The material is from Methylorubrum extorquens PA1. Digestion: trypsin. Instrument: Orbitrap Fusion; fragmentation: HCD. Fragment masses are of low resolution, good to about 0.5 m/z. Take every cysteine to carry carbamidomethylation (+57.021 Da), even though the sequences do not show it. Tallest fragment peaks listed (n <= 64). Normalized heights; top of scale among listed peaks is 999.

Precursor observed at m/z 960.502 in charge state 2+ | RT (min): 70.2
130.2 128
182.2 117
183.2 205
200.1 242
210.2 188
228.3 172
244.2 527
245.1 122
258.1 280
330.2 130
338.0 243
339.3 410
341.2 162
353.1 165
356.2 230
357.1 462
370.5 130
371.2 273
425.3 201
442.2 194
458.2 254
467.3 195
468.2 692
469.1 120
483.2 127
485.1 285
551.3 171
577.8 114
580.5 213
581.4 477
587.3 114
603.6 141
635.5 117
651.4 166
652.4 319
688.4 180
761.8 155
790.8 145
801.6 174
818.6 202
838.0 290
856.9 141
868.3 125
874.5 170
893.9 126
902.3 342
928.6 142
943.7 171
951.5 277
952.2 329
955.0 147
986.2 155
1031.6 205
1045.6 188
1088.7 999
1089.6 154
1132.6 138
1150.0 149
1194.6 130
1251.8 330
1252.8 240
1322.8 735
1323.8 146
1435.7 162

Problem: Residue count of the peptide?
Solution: Residue count: 17.

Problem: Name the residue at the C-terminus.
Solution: The residue is lysine (K).

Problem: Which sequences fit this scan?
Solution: QVQELAYGETITETLPK [near certain]

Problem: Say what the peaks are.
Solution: 244.2 [y2] | 357.1 [y3] | 458.2 [y4] | 587.3 [y5] | 688.4 [y6] | 801.6 [y7] | 902.3 [y8] | 1031.6 [y9] | 1088.7 [y10] | 1251.8 [y11] | 1322.8 [y12] | 1435.7 [y13] | 228.3 [b2] | 356.2 [b3] | 485.1 [b4] | 130.2 [y1-NH3] | 210.2 [b2-H2O] | 467.3 [b4-H2O] | 468.2 [b4-NH3] | 580.5 [b5-H2O] | 581.4 [b5-NH3] | 651.4 [b6-H2O] | 652.4 [b6-NH3] | 200.1 [a2] | 339.3 [y3-H2O or b3-NH3] | 951.5 [parent-H2O^2+] | 469.1 [b4-NH3 isotope] | 1089.6 [y10 isotope] | 1252.8 [y11 isotope] | 1323.8 [y12 isotope]

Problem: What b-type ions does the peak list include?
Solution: b2, b3 and b4.